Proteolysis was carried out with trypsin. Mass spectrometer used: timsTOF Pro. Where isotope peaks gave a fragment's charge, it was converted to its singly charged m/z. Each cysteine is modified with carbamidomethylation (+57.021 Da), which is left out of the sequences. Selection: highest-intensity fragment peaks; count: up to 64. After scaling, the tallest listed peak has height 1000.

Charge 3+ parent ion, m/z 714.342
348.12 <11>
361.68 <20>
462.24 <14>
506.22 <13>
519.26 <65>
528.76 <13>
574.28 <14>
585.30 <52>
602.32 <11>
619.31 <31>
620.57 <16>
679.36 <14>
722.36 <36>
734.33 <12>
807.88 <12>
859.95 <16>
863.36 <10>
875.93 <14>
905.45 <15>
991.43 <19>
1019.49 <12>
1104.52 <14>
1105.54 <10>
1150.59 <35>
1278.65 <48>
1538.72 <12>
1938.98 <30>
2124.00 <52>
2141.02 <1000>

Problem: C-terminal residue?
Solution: R (arginine).

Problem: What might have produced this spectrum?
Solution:
  RELEGHISDLQEDLDSER (prob. 99%)

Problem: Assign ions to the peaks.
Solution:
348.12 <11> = ?
361.68 <20> = b6^2+
462.24 <14> = ?
506.22 <13> = y4
519.26 <65> = b9^2+
528.76 <13> = ?
574.28 <14> = ?
585.30 <52> = b5
602.32 <11> = ?
619.31 <31> = y5
620.57 <16> = ?
679.36 <14> = ?
722.36 <36> = b6
734.33 <12> = y6
807.88 <12> = ?
859.95 <16> = ?
863.36 <10> = y7
875.93 <14> = b15^2+
905.45 <15> = b8-17
991.43 <19> = y8
1019.49 <12> = b9-18
1104.52 <14> = y9
1105.54 <10> = ?
1150.59 <35> = b10
1278.65 <48> = b11
1538.72 <12> = y13-18
1938.98 <30> = ?
2124.00 <52> = ?
2141.02 <1000> = precursor

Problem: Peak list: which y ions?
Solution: y4, y5, y6, y7, y8 and y9.

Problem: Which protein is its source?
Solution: Myosin-11 (MYH11, P35749), residues 1114 to 1131.

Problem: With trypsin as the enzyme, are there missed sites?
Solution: Number missed: 1, directly after R1.

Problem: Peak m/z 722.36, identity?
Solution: You are looking at b6 at m/z 722.36, which corresponds to the first 6 residues (RELEGH), charge 1+.